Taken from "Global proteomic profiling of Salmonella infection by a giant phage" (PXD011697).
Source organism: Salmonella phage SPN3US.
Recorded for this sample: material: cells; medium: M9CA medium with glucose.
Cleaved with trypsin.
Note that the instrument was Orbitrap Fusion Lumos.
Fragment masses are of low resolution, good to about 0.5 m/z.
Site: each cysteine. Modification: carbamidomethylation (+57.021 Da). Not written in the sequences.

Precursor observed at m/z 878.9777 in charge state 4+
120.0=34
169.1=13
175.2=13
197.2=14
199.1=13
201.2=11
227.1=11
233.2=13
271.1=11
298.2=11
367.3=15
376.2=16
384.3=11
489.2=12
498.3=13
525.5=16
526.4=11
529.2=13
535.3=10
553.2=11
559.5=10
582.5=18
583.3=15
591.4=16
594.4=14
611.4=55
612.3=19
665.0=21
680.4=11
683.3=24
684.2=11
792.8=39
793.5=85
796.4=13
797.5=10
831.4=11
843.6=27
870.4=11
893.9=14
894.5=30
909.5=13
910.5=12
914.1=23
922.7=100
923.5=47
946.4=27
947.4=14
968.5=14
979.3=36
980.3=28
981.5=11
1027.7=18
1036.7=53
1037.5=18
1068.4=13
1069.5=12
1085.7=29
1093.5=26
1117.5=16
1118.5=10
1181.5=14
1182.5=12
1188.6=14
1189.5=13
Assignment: KVAAQIPN(deam)GSTLFIDIGTTPEAVAHALLGHSNLR (prob. 85%)
Modifications: deamidation on N8
Precursor mass error: +0.8 ppm
Share of listed intensity explained: 51%
Backbone bonds with an ion: 17 of 33
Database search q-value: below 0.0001
Residues the ladder does not order: K1-Q5, P7-T11, P20-V23, H25-A26, G29-H30, S31-L33
Ion assignments:
120.0=34 imm(F)
169.1=13 none
175.2=13 y1+
197.2=14 none
199.1=13 none
201.2=11 none
227.1=11 none
233.2=13 none
271.1=11 a3+ or y2-NH3+
298.2=11 none
367.3=15 none
376.2=16 none
384.3=11 y3-H2O+
489.2=12 y4+
498.3=13 b5+
525.5=16 none
526.4=11 none
529.2=13 none
535.3=10 none
553.2=11 none
559.5=10 y10++
582.5=18 none
583.3=15 none
591.4=16 b12++
594.4=14 none
611.4=55 b6+
612.3=19 b6+ iso1
665.0=21 b13++
680.4=11 none
683.3=24 y6+
684.2=11 y6+ iso1
792.8=39 y15++
793.5=85 none
796.4=13 y7+
797.5=10 none
831.4=11 none
843.6=27 y16++ or y24-H2O+++
870.4=11 none
893.9=14 y17++
894.5=30 none
909.5=13 y8+
910.5=12 none
914.1=23 none
922.7=100 y18++
923.5=47 none
946.4=27 none
947.4=14 none
968.5=14 none
979.3=36 y19++
980.3=28 none
981.5=11 none
1027.7=18 none
1036.7=53 y20++
1037.5=18 none
1068.4=13 b11+
1069.5=12 none
1085.7=29 none
1093.5=26 y21++
1117.5=16 y10+
1118.5=10 y10+ iso1
1181.5=14 b12+
1182.5=12 b12+ iso1
1188.6=14 y11+
1189.5=13 y11+ iso1